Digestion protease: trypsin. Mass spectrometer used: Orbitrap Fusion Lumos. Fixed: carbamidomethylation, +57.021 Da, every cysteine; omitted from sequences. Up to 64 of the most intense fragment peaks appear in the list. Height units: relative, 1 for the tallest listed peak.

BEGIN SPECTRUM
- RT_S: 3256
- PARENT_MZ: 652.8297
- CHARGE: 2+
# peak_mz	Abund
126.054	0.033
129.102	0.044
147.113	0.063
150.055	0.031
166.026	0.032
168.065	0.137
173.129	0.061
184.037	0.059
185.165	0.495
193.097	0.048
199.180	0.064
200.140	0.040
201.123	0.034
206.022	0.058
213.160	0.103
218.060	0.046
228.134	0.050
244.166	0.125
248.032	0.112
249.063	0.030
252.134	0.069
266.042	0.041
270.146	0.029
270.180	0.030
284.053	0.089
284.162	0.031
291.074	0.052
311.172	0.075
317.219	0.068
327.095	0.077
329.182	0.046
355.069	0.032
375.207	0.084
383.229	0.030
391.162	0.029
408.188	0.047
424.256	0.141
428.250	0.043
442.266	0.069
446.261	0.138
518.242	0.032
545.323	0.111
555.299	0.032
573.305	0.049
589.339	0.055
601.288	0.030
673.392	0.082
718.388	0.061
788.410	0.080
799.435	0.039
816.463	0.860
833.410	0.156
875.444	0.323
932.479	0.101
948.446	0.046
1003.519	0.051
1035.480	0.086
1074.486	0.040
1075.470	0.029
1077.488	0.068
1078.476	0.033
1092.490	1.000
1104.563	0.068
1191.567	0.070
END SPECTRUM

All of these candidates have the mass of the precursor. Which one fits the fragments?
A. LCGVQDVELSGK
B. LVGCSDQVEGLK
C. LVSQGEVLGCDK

Candidate B.

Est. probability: 99%
Identified fragments:
y10	1092.49
a2	185.17
y8	875.44
y4	446.26
y5	545.32
b2	213.16
y9	1035.48
y6	673.39
y7	788.41
y11	1191.57
y3	317.22
y1	147.11
int(QV)	228.13
int(GC)	218.06
y1-18	129.10
y4-18	428.25
y10-18	1074.49
int(QV-28)	200.14
y9^2	518.24
b3	270.18
y10-17	1075.47